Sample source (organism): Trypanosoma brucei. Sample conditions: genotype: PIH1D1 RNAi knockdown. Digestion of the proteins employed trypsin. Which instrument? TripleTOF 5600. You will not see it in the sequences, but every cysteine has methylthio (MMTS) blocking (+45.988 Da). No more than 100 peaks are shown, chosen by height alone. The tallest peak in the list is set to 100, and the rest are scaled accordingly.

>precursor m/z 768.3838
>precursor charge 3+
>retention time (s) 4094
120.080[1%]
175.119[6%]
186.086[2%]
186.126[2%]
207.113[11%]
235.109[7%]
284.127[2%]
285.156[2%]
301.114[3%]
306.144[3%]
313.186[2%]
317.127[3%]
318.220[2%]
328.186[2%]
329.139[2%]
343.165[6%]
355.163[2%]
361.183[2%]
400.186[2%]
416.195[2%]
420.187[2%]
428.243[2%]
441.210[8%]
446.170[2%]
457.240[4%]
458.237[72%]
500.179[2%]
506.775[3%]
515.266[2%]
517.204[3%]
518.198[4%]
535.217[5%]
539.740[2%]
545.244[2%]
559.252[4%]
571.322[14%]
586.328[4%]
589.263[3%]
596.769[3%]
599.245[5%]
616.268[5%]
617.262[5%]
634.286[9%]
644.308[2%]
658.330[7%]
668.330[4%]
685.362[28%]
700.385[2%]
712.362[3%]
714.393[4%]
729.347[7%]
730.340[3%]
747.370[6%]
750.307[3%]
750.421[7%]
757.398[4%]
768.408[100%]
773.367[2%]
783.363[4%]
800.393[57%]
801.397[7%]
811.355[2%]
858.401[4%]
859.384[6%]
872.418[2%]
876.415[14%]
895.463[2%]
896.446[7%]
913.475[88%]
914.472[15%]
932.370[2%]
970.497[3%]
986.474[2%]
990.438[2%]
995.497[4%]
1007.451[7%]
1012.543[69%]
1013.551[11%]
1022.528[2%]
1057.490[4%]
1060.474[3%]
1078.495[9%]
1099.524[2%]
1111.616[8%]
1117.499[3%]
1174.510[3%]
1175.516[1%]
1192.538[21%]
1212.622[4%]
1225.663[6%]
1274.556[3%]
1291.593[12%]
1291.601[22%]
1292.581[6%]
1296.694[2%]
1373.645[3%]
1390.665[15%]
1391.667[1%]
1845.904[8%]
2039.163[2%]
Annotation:
120.080 → immonium F
175.119 → y1
186.086 → AN internal
207.113 → a2
235.109 → b2
284.127 → PAD internal
285.156 → ANV internal
301.114 → AND internal
306.144 → b3
313.186 → NVV internal
317.127 → MAN internal
328.186 → DVL internal
343.165 → LDN internal
361.183 → y3
400.186 → ANDV internal
416.195 → MANV internal
420.187 → b4
441.210 → y4-17
446.170 → EMAN internal
457.240 → y8^2
458.237 → y4
506.775 → y9^2
517.204 → b5-18
518.198 → b5-17
535.217 → b5
571.322 → y5
616.268 → b6-18
617.262 → b6-17
634.286 → b6
668.330 → y6-17
685.362 → y6
729.347 → b7-18
730.340 → b7-17
747.370 → b7
783.363 → y7-17
800.393 → y7
801.397 → y7 M+1
858.401 → b8-18
859.384 → b8-17
876.415 → b8
895.463 → y8-18
896.446 → y8-17
913.475 → y8
914.472 → y8 M+1
990.438 → b9-17
1007.451 → b9
1012.543 → y9
1013.551 → y9 M+1
1060.474 → b10-18
1078.495 → b10
1111.616 → y10
1174.510 → b11-18
1175.516 → b11-18 M+1
1192.538 → b11
1225.663 → y11
1274.556 → b12-17
1291.601 → b12
1296.694 → y12
1373.645 → b13-17
1390.665 → b13
1391.667 → b13 M+1
1845.904 → b17
First choice: SFANDVLEMANVVLDNLPADR (confident, 99%)
Calculated mass: 2302.1263 Da | Error: +1.4 ppm | Share of listed intensity explained: 74% | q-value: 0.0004 | Precursor neutral mass: 2302.130 Da | Order not fixed by the main ion series: S1-F2, A19-D20